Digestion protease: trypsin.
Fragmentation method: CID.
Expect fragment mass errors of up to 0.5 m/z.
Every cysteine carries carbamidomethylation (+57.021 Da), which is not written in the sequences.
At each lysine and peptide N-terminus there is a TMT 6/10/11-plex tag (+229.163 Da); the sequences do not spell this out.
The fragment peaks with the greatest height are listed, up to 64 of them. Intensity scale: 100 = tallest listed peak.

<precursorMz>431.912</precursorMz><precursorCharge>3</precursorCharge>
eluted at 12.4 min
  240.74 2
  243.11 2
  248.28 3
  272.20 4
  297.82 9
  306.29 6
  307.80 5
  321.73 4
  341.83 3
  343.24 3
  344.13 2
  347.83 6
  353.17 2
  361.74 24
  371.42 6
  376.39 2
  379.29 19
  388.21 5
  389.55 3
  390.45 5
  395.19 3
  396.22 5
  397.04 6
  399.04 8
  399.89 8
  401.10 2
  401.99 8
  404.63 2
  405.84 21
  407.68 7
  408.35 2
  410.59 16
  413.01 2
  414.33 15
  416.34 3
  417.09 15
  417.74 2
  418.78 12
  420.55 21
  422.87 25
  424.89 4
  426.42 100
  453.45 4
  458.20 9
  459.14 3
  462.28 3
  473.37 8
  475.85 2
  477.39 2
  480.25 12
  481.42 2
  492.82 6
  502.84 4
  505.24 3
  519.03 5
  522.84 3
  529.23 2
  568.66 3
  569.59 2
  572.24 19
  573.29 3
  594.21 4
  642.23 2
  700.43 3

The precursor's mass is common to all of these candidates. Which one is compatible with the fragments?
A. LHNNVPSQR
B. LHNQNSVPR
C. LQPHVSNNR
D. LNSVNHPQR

Chosen: B (LHNQNSVPR).

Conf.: 0.99
Peak annotations: 272.20 [y2], 297.82 [b3++], 343.24 [b1], 361.74 [b4++], 418.78 [b5++], 458.20 [y4], 459.14 [y4 isotope], 480.25 [b2], 481.42 [b2 isotope], 572.24 [y5], 573.29 [y5 isotope], 594.21 [b3], 700.43 [y6]